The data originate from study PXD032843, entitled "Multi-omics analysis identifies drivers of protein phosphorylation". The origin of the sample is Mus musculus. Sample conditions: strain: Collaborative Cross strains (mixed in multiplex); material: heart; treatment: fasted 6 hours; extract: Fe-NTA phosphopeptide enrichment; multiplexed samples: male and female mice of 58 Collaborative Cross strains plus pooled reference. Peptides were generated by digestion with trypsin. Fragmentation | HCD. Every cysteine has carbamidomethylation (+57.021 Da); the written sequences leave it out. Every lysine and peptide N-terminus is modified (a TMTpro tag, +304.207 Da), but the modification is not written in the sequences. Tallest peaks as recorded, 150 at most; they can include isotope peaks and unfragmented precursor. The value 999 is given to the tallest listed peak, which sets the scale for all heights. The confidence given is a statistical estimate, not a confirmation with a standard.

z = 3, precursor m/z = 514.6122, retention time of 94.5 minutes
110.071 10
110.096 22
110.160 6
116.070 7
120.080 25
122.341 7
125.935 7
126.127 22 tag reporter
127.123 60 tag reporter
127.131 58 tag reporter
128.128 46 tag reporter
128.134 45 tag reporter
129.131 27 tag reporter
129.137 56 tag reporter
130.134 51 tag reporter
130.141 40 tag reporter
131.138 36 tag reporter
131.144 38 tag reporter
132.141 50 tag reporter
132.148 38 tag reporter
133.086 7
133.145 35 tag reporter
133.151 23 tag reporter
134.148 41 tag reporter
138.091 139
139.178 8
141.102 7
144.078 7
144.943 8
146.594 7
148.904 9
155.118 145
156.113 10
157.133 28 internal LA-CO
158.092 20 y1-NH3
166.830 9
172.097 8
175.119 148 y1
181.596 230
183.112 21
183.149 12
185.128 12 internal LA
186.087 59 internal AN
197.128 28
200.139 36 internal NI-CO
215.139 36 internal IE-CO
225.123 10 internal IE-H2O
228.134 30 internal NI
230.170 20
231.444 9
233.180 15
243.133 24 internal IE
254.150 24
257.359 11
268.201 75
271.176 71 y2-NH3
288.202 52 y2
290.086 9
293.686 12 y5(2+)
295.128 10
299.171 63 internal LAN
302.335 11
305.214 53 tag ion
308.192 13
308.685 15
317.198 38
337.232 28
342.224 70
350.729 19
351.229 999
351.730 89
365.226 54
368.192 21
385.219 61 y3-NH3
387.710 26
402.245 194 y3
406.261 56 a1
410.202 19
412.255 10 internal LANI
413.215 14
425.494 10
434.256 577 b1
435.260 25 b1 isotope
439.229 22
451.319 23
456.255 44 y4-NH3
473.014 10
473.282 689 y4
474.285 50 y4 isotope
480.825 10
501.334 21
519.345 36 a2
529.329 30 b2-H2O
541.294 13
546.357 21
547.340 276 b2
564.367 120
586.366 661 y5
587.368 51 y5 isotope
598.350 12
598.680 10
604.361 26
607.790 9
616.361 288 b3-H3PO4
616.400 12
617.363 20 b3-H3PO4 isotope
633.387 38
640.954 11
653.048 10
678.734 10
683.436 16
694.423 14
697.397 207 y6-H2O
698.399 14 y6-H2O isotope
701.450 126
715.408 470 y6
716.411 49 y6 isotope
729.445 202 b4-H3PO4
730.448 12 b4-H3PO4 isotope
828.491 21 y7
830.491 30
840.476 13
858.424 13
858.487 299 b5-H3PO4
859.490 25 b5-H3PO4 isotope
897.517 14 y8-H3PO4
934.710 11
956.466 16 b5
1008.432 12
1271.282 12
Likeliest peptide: ELS[Phospho]IELANIR
Est. probability: 99%
Also possible: none
PTMs: phosphorylation on S3
Chemical formula: C58[13C]7H114N15[15N]2O23P
Theoretical neutral mass: 1540.8187 Da
Matched intensity: 66%
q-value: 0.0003
Protein match: Microtubule-associated tumor suppressor candidate 2 homolog (Mtus2, Q3UHD3)
Position in protein: 1033-1042
Protein's organism: Mus musculus
Measured neutral mass: 1540.815 Da
Residues whose order the peaks leave open: none